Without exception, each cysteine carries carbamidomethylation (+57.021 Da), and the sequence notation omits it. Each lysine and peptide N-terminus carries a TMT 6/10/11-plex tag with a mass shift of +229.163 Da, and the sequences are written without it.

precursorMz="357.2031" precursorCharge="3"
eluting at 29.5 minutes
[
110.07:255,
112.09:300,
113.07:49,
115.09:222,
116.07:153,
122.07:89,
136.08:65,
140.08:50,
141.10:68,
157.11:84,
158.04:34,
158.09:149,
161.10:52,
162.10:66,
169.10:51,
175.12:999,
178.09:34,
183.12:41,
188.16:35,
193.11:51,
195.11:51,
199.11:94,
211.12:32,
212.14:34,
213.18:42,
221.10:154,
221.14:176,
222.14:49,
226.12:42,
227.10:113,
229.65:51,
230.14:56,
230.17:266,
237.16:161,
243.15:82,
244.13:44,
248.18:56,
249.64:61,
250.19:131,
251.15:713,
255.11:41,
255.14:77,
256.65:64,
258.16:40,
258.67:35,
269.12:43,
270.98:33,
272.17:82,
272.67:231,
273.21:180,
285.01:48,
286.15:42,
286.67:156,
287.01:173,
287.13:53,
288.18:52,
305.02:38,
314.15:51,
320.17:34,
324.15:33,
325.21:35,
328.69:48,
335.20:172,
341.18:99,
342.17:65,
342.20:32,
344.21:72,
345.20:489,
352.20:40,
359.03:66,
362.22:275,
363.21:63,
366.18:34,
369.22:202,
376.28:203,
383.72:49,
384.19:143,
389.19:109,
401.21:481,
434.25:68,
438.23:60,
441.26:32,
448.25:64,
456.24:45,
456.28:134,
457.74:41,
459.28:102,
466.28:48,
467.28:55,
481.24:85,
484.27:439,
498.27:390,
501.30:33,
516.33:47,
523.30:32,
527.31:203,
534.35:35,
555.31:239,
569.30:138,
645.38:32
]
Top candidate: DRAPPER, confident, 99%
PTMs: only the fixed ones; Calculated monoisotopic mass: 1068.5879 Da; Cleavages seen: 6 of 6; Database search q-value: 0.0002; Organism: Homo sapiens; Neutral mass: 1068.587 Da; Stretches of unproven order: none
Ions assigned:
mz,ion
112.09,immonium R-NH3
141.10,int. AP-CO
157.11,y(1)-H2O
158.09,y(1)-NH3
169.10,int. AP
175.12,y(1)
195.11,int. PP
199.11,int. PE-CO
227.10,int. PE
230.17,cleaved tag
249.64,y(4)++
251.15,b(2)++
286.15,y(2)-H2O
286.67,b(3)++
287.13,y(2)-NH3
324.15,int. PPE
335.20,b(4)++
345.20,b(1)
363.21,y(6)++
383.72,b(5)++
384.19,y(3)-NH3
401.21,y(3)
448.25,b(6)++
481.24,y(4)-NH3
484.27,b(2)-NH3
498.27,y(4)
501.30,b(2)
555.31,b(3)-NH3
569.30,y(5)

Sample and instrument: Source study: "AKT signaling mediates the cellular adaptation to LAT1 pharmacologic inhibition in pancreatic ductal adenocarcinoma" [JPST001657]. The sample originates from Homo sapiens. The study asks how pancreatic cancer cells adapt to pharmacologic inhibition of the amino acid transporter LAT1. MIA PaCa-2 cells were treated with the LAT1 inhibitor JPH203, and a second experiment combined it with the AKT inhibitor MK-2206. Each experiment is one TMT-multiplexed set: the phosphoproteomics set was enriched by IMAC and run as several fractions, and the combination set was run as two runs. The sample: strain: MIA PaCa-2; material: cells. Enzyme: trypsin. The mass spectrometer was Q Exactive.